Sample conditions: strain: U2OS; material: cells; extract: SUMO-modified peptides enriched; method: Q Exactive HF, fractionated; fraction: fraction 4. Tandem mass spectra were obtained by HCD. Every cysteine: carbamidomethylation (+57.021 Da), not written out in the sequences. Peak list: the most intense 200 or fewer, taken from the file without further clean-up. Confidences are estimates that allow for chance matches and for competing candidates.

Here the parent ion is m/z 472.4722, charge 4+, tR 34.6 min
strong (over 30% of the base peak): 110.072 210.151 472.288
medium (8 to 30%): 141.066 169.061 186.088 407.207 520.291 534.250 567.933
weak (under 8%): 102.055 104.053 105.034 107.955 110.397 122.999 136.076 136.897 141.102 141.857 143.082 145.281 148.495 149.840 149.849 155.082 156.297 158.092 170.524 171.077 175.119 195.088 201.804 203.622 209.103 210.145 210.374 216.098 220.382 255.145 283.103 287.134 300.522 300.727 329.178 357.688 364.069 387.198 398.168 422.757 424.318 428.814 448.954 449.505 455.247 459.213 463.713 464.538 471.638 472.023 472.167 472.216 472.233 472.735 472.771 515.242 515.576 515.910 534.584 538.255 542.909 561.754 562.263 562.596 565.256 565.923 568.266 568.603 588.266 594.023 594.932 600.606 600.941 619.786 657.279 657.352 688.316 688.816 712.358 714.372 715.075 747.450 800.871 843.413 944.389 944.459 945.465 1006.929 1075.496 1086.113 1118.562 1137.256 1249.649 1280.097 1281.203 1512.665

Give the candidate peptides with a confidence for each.
* ANTGPAHYMTEGHLTMR (firm, 99%)

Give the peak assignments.
102.06 immonium E | 104.05 immonium M | 110.07 immonium H | 136.08 immonium Y | 155.08 int GP | 158.09 a2 | 169.06 b2-17 | 175.12 y1 | 186.09 b2 | 195.09 int GH | 209.10 int AH | 216.10 int NT | 287.13 b3 | 329.18 y5^2 | 357.69 y6^2 | 407.21 y3 | 459.21 y11^3 | 515.24 y13^3 | 515.58 y13^3+i | 515.91 y13^3+2i | 520.29 y4 | 534.25 y14^3 | 534.58 y14^3+i | 538.26 y9^2 | 567.93 y15^3 | 568.27 y15^3+i | 568.60 y15^3+2i | 619.79 y10^2 | 657.35 y5 | 688.32 y11^2 | 688.82 y11^2+i | 714.37 y6 | 800.87 y14^2 | 843.41 y7 | 944.46 y8 | 945.47 y8+i | 1075.50 y9

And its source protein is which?
Dual specificity tyrosine-phosphorylation-regulated kinase 1A (DYRK1A, Q13627), residues 724 to 740.

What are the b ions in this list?
b2 and b3.